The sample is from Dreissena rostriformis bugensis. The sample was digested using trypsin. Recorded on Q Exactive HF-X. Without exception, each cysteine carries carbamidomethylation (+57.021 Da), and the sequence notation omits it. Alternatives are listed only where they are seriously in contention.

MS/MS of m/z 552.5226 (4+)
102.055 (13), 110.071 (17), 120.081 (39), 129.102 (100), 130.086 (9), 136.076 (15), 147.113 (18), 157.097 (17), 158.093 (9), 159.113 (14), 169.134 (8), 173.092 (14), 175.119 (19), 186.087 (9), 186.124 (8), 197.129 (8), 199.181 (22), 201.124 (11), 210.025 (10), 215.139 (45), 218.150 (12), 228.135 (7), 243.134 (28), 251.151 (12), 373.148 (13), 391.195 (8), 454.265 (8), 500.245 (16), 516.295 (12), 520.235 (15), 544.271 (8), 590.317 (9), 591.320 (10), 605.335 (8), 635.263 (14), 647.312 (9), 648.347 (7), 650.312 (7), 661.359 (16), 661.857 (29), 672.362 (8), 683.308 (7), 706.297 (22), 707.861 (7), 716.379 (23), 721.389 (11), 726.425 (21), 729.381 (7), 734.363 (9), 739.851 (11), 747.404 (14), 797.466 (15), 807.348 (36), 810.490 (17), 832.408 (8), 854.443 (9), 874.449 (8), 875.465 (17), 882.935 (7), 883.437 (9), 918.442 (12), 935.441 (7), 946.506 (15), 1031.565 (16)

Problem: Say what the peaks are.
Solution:
y1 +R: 175.12
y3 +SE: 391.20
y4 +E: 520.24
y5 +D: 635.26
y6 +A: 706.30
y7 +T: 807.35
y8 +K: 935.44
y12(2+): 683.31
y13(2+) +L: 739.85
y15(2+) +GK: 832.41
y16(2+) +T: 882.94
y17(2+) +A: 918.44
b2 +LE: 243.13
b7: 729.38
y1-NH3: 158.09
a2: 215.14
Imm-E: 102.06
y16(2+)+i: 883.44

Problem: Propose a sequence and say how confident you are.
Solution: LEEATGKLEEATKTADESER
How sure: very high

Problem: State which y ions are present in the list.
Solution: y1, y3, y4, y5, y6, y7, y8, y12, y13, y15, y16 and y17.

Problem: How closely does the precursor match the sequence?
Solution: Calculated m/z 552.5223 implies an error of +0.5 ppm.

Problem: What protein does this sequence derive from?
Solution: Tropomyosin (DPMN_114642, A0A9D4QRY0, Dreissena polymorpha), residues 106 to 125.